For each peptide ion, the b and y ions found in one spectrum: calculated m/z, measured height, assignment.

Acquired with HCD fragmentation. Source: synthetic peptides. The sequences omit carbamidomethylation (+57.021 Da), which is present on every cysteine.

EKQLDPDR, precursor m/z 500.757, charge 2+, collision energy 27
175.119: 22 y(1)
258.145: 12 b(2)
386.203: 18 b(3)
387.199: 100 y(3)
436.235: 20 y(7)²⁺
502.226: 34 y(4)
614.314: 29 b(5)
615.310: 52 y(5)
743.368: 68 y(6)

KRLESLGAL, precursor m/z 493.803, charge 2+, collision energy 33
132.102: 98 y(1)
203.139: 49 y(2)
260.160: 11 y(3)
285.203: 4 b(2)
307.685: 4 b(5)²⁺
364.227: 8 b(6)²⁺
392.737: 15 b(7)²⁺
428.256: 40 b(8)²⁺
527.330: 21 b(4)
614.362: 19 b(5)
727.446: 52 b(6)
784.468: 100 b(7)
855.505: 91 b(8)

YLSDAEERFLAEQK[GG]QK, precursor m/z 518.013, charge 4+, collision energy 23
147.113: 3 y(1)
259.158: 1 y(3)²⁺
275.171: 8 y(2)
277.155: 30 b(2)
323.188: 3 y(4)²⁺
364.187: 2 b(3)
387.709: 3 y(5)²⁺
423.227: 3 y(6)²⁺
464.253: 2 y(10)³⁺
479.214: 1 b(4)
482.722: 1 b(8)²⁺
507.267: 1 y(11)³⁺
517.309: 16 y(3)
530.946: 5 y(12)³⁺
556.256: 5 b(9)²⁺
569.288: 4 y(13)³⁺
598.299: 100 y(14)³⁺
598.960: 41 b(14)³⁺
612.798: 5 b(10)²⁺
631.354: 2 y(9)²⁺
635.994: 15 y(15)³⁺
645.368: 8 y(4)
648.317: 6 b(11)²⁺
695.875: 5 y(10)²⁺
712.838: 3 b(12)²⁺
760.397: 9 y(11)²⁺
774.410: 5 y(5)
795.915: 15 y(12)²⁺
845.448: 5 y(6)
853.429: 5 y(13)²⁺
896.945: 3 y(14)²⁺